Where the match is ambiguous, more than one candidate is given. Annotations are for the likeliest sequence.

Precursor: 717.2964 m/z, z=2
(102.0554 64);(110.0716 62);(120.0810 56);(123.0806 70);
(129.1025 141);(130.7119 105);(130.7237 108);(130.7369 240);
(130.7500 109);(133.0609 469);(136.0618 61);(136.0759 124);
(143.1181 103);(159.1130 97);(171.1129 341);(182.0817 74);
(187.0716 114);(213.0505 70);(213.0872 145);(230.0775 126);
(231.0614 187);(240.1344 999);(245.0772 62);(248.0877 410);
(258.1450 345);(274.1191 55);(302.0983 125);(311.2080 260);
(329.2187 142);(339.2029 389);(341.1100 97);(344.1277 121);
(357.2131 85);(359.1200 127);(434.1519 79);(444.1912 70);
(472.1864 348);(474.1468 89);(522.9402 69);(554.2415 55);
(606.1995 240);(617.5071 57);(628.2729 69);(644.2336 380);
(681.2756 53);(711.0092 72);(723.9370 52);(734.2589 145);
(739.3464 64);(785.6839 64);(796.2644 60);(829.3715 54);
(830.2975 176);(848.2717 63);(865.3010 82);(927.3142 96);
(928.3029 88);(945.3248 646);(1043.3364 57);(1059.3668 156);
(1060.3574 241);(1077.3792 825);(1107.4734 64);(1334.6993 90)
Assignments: 102.06 (Imm-E), 133.06 (y1), 143.12 (a2), 171.11 (b2), 187.07 (int GE), 213.09 (int PD), 230.08 (y2-H2O), 231.06 (y2-NH3), 240.13 (b3-H2O), 245.08 (int ED), 248.09 (y2), 258.15 (b3), 302.10 (int DGE), 329.22 (a4), 339.20 (b4-H2O), 344.13 (int PDM), 357.21 (b4), 359.12 (y3-H2O), 434.15 (y4), 472.19 (int PDMQ), 606.20 (y6), 644.23 (int PDMQGD), 734.26 (y7), 848.27 (y8-NH3), 865.30 (y8), 1059.37 (y10-H2O), 1060.36 (y10-NH3), 1077.38 (y10)
Best match: VASVPDMQGDGEDN (confidence 99%)
Chemical formula: C56H88N16O26S; Calculated mass: 1432.5776 Da; Precursor mass error: +0.4 ppm; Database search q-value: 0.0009; Protein match: Dr1-associated corepressor (DRAP1, Q14919); Protein positions: 87-100; Measured neutral mass: 1432.578 Da; Residues whose order the peaks leave open: V1-A2, P5-D6, G9-D10, G11-E12

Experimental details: The sample was sourced from Homo sapiens. The analysis was done without digesting the sample with a protease. Measurements were performed with Q Exactive HF as the instrument.